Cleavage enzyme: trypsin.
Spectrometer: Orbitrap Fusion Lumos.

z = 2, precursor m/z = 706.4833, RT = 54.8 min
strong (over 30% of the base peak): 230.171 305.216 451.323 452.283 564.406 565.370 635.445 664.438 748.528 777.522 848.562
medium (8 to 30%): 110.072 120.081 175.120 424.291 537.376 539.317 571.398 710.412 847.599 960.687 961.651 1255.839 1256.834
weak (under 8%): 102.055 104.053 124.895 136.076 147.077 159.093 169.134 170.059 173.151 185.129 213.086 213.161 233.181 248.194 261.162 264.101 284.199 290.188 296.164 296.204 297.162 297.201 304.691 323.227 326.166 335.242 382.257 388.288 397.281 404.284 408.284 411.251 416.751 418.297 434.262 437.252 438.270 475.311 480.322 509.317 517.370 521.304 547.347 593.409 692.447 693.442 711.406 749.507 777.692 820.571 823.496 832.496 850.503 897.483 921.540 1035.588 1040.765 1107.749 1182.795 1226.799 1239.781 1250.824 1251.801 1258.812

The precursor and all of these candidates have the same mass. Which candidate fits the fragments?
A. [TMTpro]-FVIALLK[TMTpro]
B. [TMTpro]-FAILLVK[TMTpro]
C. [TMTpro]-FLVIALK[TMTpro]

[TMTpro]-FLVIALK[TMTpro], option C. Matching b and y ions: 8 for A, 4 for B and 12 for C.

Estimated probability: 0.98
Annotation:
m/z 120.081: imm(F)
m/z 185.129: internal IA
m/z 213.161: internal LV
m/z 284.199: internal VIA
m/z 305.216: tag ion
m/z 397.281: internal LVIA
m/z 424.291: a1
m/z 451.323: y1
m/z 452.283: b1
m/z 537.376: a2
m/z 564.406: y2
m/z 565.370: b2
m/z 635.445: y3
m/z 664.438: b3
m/z 748.528: y4
m/z 777.522: b4
m/z 820.571: a5
m/z 847.599: y5
m/z 848.562: b5
m/z 960.687: y6
m/z 961.651: b6